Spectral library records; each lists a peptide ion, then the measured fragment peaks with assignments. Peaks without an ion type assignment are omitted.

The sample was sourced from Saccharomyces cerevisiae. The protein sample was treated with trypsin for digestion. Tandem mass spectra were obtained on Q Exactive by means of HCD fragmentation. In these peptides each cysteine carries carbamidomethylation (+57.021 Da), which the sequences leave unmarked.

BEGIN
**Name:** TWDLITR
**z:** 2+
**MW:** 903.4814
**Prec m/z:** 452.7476
Product m/z | Relative intensity (%) | label
---: | ---: | ---:
617.36 | 22 | y5
502.34 | 6 | y4
288.13 | 7 | b2
260.14 | 13 | a2
175.12 | 9 | y1
88.04 | 9 | immonium D
86.10 | 100 | immonium L/I
74.06 | 13 | a1
END
Estimated probability: 95%

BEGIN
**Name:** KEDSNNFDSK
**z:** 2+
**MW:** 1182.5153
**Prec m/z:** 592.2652
Product m/z | Relative intensity (%) | label
---: | ---: | ---:
1055.42 | 33 | y9
1037.40 | 7 | b9
950.39 | 35 | b8
933.35 | 8 | b8-NH3
926.39 | 28 | y8
811.34 | 13 | y7
724.32 | 5 | y6
688.29 | 7 | b6
610.28 | 9 | y5
583.75 | 47 | precursor-NH3²⁺
496.24 | 7 | y4
373.17 | 8 | b3
349.17 | 8 | y3
240.13 | 15 | b2-H2O
234.15 | 86 | y2
216.13 | 12 | y2-H2O
147.11 | 21 | y1
130.09 | 13 | y1-NH3
129.10 | 91 | y1-H2O
120.08 | 11 | immonium F
101.11 | 9 | a1
84.08 | 100 | immonium K-NH3
END
Estimated probability: 99%